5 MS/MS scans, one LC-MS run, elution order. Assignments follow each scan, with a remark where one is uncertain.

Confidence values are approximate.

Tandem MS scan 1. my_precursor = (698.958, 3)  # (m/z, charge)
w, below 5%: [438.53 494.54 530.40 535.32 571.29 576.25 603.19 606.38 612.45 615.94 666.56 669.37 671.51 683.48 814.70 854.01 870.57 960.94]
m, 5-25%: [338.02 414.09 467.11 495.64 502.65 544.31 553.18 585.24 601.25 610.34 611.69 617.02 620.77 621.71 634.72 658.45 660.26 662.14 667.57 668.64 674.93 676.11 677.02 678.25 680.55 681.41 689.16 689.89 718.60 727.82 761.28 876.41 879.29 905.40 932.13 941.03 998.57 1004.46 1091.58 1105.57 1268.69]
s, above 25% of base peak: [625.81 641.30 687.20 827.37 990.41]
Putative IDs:
- VDC(pam)RN(deam)TDQTYWC(pam)EYR, fairly confident, 85%
- something else, doubtful, 15%
Peak annotations:
| m/z | ion |
|---|---|
| 467.11 | y3 |
| 495.64 | y6^2 |
| 544.31 | b9-H2O^2 |
| 553.18 | b9^2 |
| 601.25 | y8-H2O^2 |
| 610.34 | y8^2 |
| 625.81 | b10-H2O^2 |
| 634.72 | b10^2 |
| 641.30 | y4 |
| 660.26 | b5 |
| 718.60 | y10^2 |
| 727.82 | b11^2 |
| 761.28 | b6 |
| 827.37 | y5 |
| 854.01 | y12^2 |
| 876.41 | b7 |
| 941.03 | y13^2 |
| 960.94 | b14^2 |
| 990.41 | y6 |
| 998.57 | y14^2 |
| 1004.46 | b8 |
| 1091.58 | y7 |
| 1105.57 | b9 |
| 1268.69 | b10 |

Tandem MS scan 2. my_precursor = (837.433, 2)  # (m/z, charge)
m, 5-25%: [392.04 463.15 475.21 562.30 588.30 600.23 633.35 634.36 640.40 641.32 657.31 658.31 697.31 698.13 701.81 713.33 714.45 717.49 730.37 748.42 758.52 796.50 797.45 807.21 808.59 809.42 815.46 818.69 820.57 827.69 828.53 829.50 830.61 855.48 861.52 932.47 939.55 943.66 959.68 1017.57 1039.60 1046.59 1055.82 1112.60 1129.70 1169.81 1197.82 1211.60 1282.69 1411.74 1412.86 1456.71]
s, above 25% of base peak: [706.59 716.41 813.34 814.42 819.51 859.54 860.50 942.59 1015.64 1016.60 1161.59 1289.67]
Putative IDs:
- SALLQDNIADAVAC(pam)AK, confident, 99%
Peak annotations:
| m/z | ion |
|---|---|
| 463.15 | y4 |
| 562.30 | y5 |
| 600.23 | a6 |
| 633.35 | y6 |
| 701.81 | y13^2 |
| 730.37 | y7-H2O |
| 748.42 | y7 |
| 758.52 | y14^2 |
| 819.51 | y8 |
| 820.57 | y8 isotope |
| 855.48 | b8 |
| 932.47 | y9 |
| 1046.59 | y10 |
| 1112.60 | b11 |
| 1161.59 | y11 |
| 1211.60 | b12 |
| 1282.69 | b13 |
| 1289.67 | y12 |
| 1456.71 | b14 |

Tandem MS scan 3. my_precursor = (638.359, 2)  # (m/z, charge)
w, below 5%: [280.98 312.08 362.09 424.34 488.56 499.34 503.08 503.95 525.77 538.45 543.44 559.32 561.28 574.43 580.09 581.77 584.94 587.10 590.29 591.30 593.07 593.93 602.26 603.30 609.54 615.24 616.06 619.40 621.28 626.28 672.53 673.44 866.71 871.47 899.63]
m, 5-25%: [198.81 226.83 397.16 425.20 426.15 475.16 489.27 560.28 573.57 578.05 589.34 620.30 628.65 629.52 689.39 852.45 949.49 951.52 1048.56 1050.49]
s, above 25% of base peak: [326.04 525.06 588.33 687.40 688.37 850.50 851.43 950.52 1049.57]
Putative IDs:
- LLVVYPWTQ(deam)R, fairly confident, 90%
Peak annotations:
| m/z | ion |
|---|---|
| 326.04 | b3 |
| 397.16 | a4 |
| 425.20 | b4 |
| 426.15 | b4 isotope |
| 525.06 | y8^2 |
| 560.28 | a5 |
| 581.77 | y9^2 |
| 588.33 | b5 |
| 589.34 | b5 isotope |
| 591.30 | y4 |
| 629.52 | prec-H2O^2 |
| 688.37 | y5 |
| 689.39 | y5 isotope |
| 851.43 | y6 |
| 852.45 | y6 isotope |
| 871.47 | b7 |
| 950.52 | y7 |
| 951.52 | y7 isotope |
| 1049.57 | y8 |
| 1050.49 | y8 isotope |

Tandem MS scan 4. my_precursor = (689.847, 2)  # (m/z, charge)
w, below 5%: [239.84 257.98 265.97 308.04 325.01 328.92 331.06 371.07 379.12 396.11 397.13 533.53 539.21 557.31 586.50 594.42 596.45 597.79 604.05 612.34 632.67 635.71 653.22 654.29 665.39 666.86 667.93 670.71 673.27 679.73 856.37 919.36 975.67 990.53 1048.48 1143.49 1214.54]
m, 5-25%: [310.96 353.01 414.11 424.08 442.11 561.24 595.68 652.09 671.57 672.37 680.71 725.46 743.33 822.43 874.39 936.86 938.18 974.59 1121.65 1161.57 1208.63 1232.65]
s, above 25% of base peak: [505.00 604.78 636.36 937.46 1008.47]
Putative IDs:
- GISLAN(deam)WMC(pam)LAK, confident, 99%
Peak annotations:
| m/z | ion |
|---|---|
| 442.11 | b5 |
| 505.00 | y8^2 |
| 539.21 | b6-H2O |
| 557.31 | b6 |
| 561.24 | y9^2 |
| 604.78 | y10^2 |
| 636.36 | y5 |
| 680.71 | prec-H2O^2 |
| 725.46 | b7-H2O |
| 743.33 | b7 |
| 822.43 | y6 |
| 856.37 | b8-H2O |
| 874.39 | b8 |
| 937.46 | y7 |
| 1008.47 | y8 |
| 1048.48 | b9 |
| 1121.65 | y9 |
| 1143.49 | b10-H2O |
| 1161.57 | b10 |
| 1208.63 | y10 |
| 1214.54 | b11-H2O |
| 1232.65 | b11 |

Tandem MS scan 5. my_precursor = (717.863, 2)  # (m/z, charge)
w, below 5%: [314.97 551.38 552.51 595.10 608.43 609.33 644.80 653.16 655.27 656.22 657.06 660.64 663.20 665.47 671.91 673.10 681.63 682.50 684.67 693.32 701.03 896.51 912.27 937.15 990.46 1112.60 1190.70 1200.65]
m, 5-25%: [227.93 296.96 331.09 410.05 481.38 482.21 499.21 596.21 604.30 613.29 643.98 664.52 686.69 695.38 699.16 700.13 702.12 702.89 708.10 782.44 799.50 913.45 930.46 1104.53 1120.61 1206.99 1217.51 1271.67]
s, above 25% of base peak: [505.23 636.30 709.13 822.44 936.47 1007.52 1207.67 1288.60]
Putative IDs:
- (cam)-GISLANWMC(pam)LAK, tentative, 50%
- something else, tentative, 50%
Peak annotations:
| m/z | ion |
|---|---|
| 481.38 | b5-H2O |
| 499.21 | b5 |
| 505.23 | y4 |
| 604.30 | y10^2 |
| 613.29 | b6 |
| 636.30 | y5 |
| 709.13 | prec-H2O^2 |
| 782.44 | b7-NH3 |
| 799.50 | b7 |
| 822.44 | y6 |
| 913.45 | b8-NH3 |
| 930.46 | b8 |
| 936.47 | y7 |
| 990.46 | y8-NH3 |
| 1007.52 | y8 |
| 1104.53 | b9 |
| 1120.61 | y9 |
| 1200.65 | b10-NH3 |
| 1207.67 | y10 |
| 1217.51 | b10 |
| 1271.67 | b11-NH3 |
| 1288.60 | b11 |

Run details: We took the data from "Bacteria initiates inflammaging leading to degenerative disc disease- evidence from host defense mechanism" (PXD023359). Sample source (organism): Homo sapiens. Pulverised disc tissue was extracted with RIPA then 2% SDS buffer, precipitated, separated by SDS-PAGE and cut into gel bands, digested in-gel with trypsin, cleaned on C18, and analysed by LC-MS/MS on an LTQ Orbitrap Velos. Conditions of this sample: clinical group: normal disc. The proteins were cleaved with trypsin. Mass spectrometer LTQ Orbitrap Velos, fragmentation CID. The fragment scans are low resolution (about ±0.5 m/z).